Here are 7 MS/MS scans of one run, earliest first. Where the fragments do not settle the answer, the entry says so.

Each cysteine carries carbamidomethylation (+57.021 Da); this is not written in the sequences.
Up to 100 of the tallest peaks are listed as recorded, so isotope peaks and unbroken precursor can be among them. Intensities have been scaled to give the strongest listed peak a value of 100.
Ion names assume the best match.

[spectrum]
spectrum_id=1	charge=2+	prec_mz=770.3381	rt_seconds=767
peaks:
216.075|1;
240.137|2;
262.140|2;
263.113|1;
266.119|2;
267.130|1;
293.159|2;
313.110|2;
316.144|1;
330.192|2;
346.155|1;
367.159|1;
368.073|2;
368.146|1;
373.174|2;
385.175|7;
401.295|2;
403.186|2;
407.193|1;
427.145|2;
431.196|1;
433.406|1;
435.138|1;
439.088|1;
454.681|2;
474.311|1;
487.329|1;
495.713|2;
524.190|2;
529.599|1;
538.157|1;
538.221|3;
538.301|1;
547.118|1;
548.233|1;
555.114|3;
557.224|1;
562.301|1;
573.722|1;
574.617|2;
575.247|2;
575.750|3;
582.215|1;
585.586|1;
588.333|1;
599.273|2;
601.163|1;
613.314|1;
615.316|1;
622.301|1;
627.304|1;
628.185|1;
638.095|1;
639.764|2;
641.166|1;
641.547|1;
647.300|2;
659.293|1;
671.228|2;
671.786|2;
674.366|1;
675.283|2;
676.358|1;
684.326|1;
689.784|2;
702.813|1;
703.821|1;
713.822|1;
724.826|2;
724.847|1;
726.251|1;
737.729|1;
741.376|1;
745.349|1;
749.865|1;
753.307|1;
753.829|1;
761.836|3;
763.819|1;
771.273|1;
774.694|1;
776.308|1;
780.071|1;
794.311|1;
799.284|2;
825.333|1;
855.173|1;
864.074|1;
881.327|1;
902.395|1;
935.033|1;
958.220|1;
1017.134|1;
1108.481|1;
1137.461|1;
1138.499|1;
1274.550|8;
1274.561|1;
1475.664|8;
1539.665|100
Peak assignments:
- parent, 1539.665
- y10, 1274.550
- b3-H2O, 385.175
- y4, 538.221
- parent-NH3++, 761.836
- b2, 266.119
- y6, 799.284
- y2, 262.140
- b10++, 639.764
- y3-H2O, 373.174
- b9++, 575.247
- b3, 403.186
- b6, 741.376
- b5, 613.314
Candidate: HQHPLQCTM[Oxidation]EKD, 90%
Elemental formula: C62H98N20O22S2
Theoretical neutral mass: 1538.6606 Da
Taxon: Caulobacter vibrioides
Order taken from the database: H1-Q2, P4-L5, C7-T8, K11-D12

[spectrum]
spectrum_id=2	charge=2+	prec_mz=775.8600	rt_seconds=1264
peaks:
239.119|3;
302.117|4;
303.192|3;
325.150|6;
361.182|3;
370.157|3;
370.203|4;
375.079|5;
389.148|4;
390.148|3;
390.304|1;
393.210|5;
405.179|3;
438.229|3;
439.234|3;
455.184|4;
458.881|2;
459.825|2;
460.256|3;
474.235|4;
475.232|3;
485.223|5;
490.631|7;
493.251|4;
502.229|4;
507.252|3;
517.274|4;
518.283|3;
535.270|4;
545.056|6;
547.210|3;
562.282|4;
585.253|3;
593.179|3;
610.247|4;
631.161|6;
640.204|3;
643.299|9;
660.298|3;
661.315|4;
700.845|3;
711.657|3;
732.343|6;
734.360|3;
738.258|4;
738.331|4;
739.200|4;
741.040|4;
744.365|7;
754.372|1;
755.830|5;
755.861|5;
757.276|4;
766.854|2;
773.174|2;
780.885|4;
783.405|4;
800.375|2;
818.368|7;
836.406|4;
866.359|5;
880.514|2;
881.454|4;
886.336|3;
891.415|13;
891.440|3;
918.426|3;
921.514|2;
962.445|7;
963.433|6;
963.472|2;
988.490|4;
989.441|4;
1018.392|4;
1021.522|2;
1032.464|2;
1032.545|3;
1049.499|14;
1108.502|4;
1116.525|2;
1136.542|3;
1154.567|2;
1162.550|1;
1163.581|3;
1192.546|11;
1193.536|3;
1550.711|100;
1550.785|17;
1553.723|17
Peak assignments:
- parent, 1550.711
- y11, 1049.499
- y9, 891.415
- y10, 962.445
- b9, 818.368
- y15++, 732.343
- b4-CH4SO, 325.150
- b4, 389.148
- b5, 502.229
- y5, 517.274
- a5, 474.235
- y3, 361.182
- b7, 660.298
- y4, 460.256
- b9-H2O, 800.375
- parent-H2O++, 766.854
- y11-NH3, 1032.464
- b9-CH4SO, 754.372
- y12, 1162.550
Candidate: SPGM[Oxidation]ISAGTESGVGER, 99%
Elemental formula: C61H103N19O26S
Theoretical neutral mass: 1549.7042 Da
Taxon: Caulobacter vibrioides
Order taken from the database: P2-M4, G8-T9, E10-S11, G14-R16

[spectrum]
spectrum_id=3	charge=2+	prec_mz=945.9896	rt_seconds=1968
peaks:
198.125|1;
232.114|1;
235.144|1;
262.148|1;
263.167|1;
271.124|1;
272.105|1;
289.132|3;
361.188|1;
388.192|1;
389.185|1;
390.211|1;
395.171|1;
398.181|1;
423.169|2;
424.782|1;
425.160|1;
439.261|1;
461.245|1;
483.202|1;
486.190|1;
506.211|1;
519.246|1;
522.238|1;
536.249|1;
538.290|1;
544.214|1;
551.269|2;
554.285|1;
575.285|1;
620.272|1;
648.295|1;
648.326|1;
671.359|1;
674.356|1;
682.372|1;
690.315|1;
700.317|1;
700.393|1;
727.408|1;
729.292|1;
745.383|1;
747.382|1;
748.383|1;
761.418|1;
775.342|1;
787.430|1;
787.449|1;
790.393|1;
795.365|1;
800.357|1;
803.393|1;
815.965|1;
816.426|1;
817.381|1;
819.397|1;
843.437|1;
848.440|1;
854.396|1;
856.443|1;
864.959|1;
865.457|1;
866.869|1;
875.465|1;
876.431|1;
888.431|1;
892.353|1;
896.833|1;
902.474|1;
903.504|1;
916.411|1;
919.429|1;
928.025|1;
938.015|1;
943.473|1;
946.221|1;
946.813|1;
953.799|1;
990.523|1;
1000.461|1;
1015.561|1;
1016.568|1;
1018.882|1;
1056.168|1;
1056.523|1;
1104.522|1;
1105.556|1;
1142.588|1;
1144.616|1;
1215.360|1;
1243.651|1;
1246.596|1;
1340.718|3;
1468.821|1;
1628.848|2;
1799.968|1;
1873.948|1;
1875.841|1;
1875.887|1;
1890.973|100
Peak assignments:
- parent, 1890.973
- y12, 1340.718
- b4, 551.269
- b3, 423.169
- y14, 1628.848
- y5, 575.285
- y13, 1468.821
- y7, 787.449
- y6, 674.356
- b7, 876.431
- y10, 1144.616
- y8, 902.474
- a2, 235.144
- b6, 747.382
- y9, 1015.561
- b9, 1104.522
- b6 isotope, 748.383
- y4, 461.245
- a3, 395.171
- y11, 1243.651
- b5, 648.326
- a7, 848.440
Candidate: YVCKPVELDIVNGQTR, 90%
Elemental formula: C82H135N23O26S
Theoretical neutral mass: 1889.9669 Da
Taxon: Caulobacter vibrioides
Order taken from the database: Y1-V2, G13-R16

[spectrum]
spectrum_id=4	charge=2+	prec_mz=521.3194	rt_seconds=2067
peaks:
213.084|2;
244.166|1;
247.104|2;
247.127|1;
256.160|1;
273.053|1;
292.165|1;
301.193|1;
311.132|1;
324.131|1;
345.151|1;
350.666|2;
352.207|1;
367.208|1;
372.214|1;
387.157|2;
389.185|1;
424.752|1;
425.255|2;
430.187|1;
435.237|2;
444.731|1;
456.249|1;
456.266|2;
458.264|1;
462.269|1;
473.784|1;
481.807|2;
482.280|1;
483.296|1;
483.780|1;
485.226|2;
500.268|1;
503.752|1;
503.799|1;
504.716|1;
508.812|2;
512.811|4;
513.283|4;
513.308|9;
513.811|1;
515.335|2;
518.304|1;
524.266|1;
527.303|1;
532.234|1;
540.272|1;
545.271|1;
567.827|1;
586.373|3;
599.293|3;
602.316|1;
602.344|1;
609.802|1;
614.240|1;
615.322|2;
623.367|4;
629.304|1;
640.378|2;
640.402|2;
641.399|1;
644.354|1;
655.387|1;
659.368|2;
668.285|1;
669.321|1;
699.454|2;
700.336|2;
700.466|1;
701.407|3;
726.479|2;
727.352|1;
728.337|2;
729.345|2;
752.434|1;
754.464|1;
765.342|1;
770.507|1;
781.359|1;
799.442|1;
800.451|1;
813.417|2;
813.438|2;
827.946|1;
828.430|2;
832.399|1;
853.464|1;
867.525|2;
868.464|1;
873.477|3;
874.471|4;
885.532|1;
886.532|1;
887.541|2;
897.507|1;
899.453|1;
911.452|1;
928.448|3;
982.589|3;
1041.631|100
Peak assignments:
- parent, 1041.631
- parent-NH3++, 512.811
- b5-NH3, 623.367
- y5, 586.373
- b7, 867.525
- y4, 515.335
- b7-H2O++, 425.255
- b3, 456.266
- b5, 640.402
- y6, 699.454
- b4, 527.303
- y7, 885.532
- y7 isotope, 886.532
Candidate: RWIALLNR, 90%
Elemental formula: C48H80N16O10
Theoretical neutral mass: 1040.6243 Da
Taxon: Caulobacter vibrioides
Order taken from the database: L6-N7

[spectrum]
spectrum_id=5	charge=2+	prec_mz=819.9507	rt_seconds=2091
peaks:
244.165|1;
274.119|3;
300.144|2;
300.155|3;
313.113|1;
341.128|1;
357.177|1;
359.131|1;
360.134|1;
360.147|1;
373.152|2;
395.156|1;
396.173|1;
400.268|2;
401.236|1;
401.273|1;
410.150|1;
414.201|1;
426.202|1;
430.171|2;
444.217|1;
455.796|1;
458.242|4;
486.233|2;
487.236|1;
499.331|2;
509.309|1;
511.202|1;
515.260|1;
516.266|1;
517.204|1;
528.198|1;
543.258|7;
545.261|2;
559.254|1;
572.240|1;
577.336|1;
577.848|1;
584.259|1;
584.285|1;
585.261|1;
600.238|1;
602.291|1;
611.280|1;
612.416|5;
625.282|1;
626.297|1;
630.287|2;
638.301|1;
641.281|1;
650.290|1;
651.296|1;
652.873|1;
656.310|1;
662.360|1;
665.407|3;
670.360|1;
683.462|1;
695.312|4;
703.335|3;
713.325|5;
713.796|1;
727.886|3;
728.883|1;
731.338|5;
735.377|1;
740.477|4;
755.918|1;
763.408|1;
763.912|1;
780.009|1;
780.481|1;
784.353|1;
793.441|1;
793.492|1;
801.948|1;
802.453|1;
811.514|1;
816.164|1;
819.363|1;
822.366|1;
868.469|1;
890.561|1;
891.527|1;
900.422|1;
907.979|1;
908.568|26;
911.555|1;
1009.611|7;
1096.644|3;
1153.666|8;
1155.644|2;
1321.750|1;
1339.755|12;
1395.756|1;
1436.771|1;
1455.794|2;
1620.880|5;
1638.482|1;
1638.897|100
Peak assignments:
- parent, 1638.897
- y9, 908.568
- y13, 1339.755
- y12, 1153.666
- y10, 1009.611
- b5, 543.258
- b7-H2O, 713.325
- y5, 612.416
- b7, 731.338
- y7, 740.477
- a4, 458.242
- b3, 300.155
- y11, 1096.644
- a7, 703.335
- y14++, 727.886
- y4, 499.331
- b6, 630.287
- b4, 486.233
- y3, 400.268
- ADWG internal, 430.171
- ADW internal, 373.152
- b14, 1395.756
- y12++, 577.336
- y14-H2O, 1436.771
- y6, 683.462
- y2, 244.165
- b4 isotope, 487.236
- STPA internal, 357.177
- y15++, 763.408
- y8, 811.514
- y13-H2O, 1321.750
- y15++ isotope, 763.912
- a5, 515.260
- y9-NH3, 891.527
- PAGALV internal, 509.309
- a6, 602.291
Candidate: LADWGSTPAGALVRPK, 99%
Elemental formula: C74H119N21O21
Theoretical neutral mass: 1637.8889 Da
Taxon: Caulobacter vibrioides
Order taken from the database: P15-K16

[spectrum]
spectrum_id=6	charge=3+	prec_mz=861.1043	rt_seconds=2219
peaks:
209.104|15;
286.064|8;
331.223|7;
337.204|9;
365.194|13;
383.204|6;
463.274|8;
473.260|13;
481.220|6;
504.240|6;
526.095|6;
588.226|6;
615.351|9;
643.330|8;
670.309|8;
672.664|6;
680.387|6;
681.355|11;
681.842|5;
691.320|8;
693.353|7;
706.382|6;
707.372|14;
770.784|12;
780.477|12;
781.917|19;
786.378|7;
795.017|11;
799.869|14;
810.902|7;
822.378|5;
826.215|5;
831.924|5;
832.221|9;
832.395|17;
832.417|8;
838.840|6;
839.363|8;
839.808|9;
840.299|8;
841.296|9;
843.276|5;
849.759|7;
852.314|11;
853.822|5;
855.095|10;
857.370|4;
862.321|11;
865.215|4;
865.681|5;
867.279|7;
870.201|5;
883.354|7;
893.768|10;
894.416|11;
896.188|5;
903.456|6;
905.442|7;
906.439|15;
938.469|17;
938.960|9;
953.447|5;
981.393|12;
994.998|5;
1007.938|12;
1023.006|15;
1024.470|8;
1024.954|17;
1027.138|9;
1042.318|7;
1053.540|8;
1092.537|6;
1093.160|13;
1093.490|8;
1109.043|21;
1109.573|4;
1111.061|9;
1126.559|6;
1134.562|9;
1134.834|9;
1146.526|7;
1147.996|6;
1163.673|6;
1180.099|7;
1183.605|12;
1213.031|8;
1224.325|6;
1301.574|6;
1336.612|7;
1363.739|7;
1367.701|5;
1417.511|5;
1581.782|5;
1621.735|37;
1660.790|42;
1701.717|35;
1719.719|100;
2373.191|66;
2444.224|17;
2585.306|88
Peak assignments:
- y24, 2373.191
- y22++, 1109.043
- y25, 2444.224
- y19++, 938.469
- b2, 209.104
- b4, 365.194
- b10-H2O++, 473.260
- y18-NH3++, 894.416
- y13++, 681.355
- parent-H2O+++, 855.095
- b7, 706.382
- y20++, 994.998
- b20-NH3++, 953.447
Candidate: HAGVDLLASVAADGSTDRDALTAQAR, 60% / something unlisted, 40%

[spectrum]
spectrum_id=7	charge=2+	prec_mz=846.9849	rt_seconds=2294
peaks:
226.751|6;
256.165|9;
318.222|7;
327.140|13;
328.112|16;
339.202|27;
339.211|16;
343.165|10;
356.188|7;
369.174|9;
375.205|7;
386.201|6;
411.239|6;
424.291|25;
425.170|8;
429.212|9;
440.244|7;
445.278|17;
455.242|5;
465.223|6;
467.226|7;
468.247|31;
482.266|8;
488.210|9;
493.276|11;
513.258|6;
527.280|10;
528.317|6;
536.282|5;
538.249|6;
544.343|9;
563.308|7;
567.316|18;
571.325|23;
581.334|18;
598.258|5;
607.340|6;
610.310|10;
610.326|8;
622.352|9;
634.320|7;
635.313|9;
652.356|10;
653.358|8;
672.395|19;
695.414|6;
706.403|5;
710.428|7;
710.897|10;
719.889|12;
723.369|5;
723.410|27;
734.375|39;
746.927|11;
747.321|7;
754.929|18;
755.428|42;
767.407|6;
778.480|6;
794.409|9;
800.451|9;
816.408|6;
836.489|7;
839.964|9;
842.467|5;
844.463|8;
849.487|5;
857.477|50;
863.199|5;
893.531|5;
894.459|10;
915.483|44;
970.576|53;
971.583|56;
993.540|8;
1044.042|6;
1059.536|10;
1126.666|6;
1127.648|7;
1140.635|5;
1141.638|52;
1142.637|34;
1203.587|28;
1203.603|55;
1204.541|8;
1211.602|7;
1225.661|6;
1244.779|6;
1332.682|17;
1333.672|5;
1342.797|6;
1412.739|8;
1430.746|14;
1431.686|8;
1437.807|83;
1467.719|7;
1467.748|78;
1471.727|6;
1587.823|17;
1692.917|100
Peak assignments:
- y14, 1437.807
- y9 isotope, 971.583
- y9, 970.576
- y8, 857.477
- PVDGV internal, 468.247
- b8, 723.410
- AAPV internal, 339.202
- y6, 672.395
- b6, 567.316
- PVDGVL internal, 581.334
- y15++, 754.929
- y4, 445.278
- y14-NH3++, 710.897
- b3, 256.165
- y5, 544.343
- y7, 800.451
- b9, 836.489
- y11, 1126.666
- a8, 695.414
Candidate: LAAPVDGVLGQQVQGLK, 99%
Elemental formula: C75H129N21O23
Theoretical neutral mass: 1691.9570 Da
Taxon: Caulobacter vibrioides
Order taken from the database: L1-A2, P4-D6, G7-V8, Q14-K17

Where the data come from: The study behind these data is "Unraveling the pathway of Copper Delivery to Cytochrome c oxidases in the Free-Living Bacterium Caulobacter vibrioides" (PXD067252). The sample is from Caulobacter vibrioides NA1000. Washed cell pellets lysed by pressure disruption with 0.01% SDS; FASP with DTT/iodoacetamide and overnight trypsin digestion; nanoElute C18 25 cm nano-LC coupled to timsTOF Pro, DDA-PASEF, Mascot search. Conditions of this sample: strain: NA1000; material: whole cells. Proteolysis: trypsin. Recorded on timsTOF Pro.